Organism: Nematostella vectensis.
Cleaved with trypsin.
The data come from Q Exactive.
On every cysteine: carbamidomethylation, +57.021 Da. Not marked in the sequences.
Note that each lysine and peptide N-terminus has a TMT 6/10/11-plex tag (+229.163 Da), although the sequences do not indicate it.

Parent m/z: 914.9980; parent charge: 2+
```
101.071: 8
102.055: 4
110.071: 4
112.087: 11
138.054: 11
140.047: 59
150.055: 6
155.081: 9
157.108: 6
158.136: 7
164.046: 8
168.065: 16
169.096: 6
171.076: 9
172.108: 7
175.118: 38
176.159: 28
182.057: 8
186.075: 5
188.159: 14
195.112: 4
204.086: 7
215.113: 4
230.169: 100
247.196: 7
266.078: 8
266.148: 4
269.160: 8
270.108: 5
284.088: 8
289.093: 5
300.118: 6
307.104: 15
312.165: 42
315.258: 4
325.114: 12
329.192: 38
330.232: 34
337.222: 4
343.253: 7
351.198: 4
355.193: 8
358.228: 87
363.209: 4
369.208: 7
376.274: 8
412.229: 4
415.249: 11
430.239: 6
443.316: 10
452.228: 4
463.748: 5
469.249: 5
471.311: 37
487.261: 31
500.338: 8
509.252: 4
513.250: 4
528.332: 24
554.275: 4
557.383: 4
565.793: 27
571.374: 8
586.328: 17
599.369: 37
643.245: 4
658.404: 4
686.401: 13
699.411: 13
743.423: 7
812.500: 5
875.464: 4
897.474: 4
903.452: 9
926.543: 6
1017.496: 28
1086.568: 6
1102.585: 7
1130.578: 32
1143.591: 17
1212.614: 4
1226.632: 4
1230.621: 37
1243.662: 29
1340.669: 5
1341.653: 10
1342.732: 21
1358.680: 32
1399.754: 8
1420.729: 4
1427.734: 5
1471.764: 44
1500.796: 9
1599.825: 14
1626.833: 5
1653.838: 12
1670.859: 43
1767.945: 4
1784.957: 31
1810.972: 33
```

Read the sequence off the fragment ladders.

The uncharged mass of the precursor at m/z 914.9980 (2+) is 1827.981 Da.

Here is the y series, read from the C-terminus and starting from water plus a proton (19.018):
y1 175.118: +156.100 = R
y3 329.192: +154.074 = a gap, perhaps G + P
y4 430.239: +101.047 = T
y5 487.261: +57.022 = G
y6 586.328: +99.067 = V
y7 699.411: +113.083 = L/I
y8 812.500: +113.089 = L/I
y9 926.543: +114.043 = N
y10 1086.568: +160.025 = C(+57.02)
y11 1143.591: +57.023 = G
y12 1230.621: +87.030 = S
y13 1358.680: +128.059 = Q
y14 1471.764: +113.084 = L/I
MH+ minus the last y ion: 357.22 = Q with the terminal +229.16

b series, N-terminal end first, starting from the mass of a proton (1.007):
b1 358.228: +357.221 = Q with the terminal +229.16
b2 471.311: +113.083 = L/I
b3 599.369: +128.058 = Q
b4 686.401: +87.032 = S
b5 743.423: +57.022 = G
b6 903.452: +160.029 = C(+57.02)
b7 1017.496: +114.044 = N
b8 1130.578: +113.082 = L/I
b9 1243.662: +113.084 = L/I
b10 1342.732: +99.070 = V
b11 1399.754: +57.022 = G
b12 1500.796: +101.042 = T
Remainder from the last b ion to MH+ minus water: 310.18 = a stretch of undetermined residues

Reading, N- to C-terminus: QLQSGCNLLVGT{154.074}R (unresolved stretches are given as masses). Leu and Ile weigh the same, so both are written L.

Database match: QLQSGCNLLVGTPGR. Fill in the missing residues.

154.074 = PG (calculated 154.074)
Peptide mass: 1827.983 Da (calculated).

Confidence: almost certain, 99%
Peak annotations:
175.118	y1
329.192	y3
430.239	y4
487.261	y5
586.328	y6
699.411	y7
812.500	y8
926.543	y9
1086.568	y10
1143.591	y11
1230.621	y12
1358.680	y13
1471.764	y14
358.228	b1
471.311	b2
599.369	b3
686.401	b4
743.423	b5
903.452	b6
1017.496	b7
1130.578	b8
1243.662	b9
1342.732	b10
1399.754	b11
1500.796	b12
157.108	y1-H2O
215.113	y2-NH3
312.165	y3-NH3
412.229	y4-H2O
469.249	y5-H2O
1212.614	y12-H2O
1340.669	y13-H2O
1341.653	y13-NH3
1226.632	b9-NH3
330.232	a1
443.316	a2
571.374	a3
658.404	a4
875.464	a6
1102.585	a8
155.081	internal PG
101.071	imm Q
112.087	imm R-NH3
230.169	cleaved tag